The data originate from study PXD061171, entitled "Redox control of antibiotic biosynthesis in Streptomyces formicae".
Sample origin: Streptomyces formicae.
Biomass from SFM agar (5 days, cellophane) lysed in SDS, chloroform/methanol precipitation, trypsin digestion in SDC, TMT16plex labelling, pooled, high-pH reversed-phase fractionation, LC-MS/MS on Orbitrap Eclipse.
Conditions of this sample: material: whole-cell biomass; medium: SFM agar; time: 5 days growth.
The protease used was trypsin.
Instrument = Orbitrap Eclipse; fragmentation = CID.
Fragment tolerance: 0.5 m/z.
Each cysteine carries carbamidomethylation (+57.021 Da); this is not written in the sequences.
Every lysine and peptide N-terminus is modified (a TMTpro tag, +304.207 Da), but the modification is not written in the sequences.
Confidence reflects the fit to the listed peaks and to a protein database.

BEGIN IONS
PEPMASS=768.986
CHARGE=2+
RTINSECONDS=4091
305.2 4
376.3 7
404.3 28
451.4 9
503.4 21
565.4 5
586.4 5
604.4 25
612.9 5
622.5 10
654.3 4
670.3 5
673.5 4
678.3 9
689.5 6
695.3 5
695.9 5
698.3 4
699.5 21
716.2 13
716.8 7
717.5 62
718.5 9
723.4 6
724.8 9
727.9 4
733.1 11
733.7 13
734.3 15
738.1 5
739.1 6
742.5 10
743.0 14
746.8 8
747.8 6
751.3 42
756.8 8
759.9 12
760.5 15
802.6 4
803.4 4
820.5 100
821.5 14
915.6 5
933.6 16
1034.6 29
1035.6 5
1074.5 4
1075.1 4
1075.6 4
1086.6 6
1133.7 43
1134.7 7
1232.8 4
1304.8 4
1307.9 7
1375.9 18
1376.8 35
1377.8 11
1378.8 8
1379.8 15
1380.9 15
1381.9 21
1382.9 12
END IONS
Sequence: VVTLPTGNK 99%
Mods: only the fixed ones
Formula: C57[13C]14H123N13[15N]4O19
Theoretical neutral mass: 1535.9532 Da
Source protein: Nickel ABC transporter, periplasmic nickel-binding protein nikA2 (KY5_0784c, A0A291Q2H3)
Organism: Streptomyces formicae
Observed mass: 1535.957 Da
Order taken from the database: none
Assignments: 820.5 is y5, 717.5 is b4, 1133.7 is y8, 1034.6 is y7, 404.3 is b1, 604.4 is b3, 699.5 is b4-H2O, 503.4 is b2, 933.6 is y6, 821.5 is y5 isotope, 759.9 is precursor-H2O 2+, 622.5 is y3, 718.5 is b4 isotope, 451.4 is y1, 376.3 is a1, 1134.7 is y8 isotope, 723.4 is y4, 689.5 is a4, 1086.6 is b8, 565.4 is y2, 586.4 is b3-H2O, 1035.6 is y7 isotope, 802.6 is y5-H2O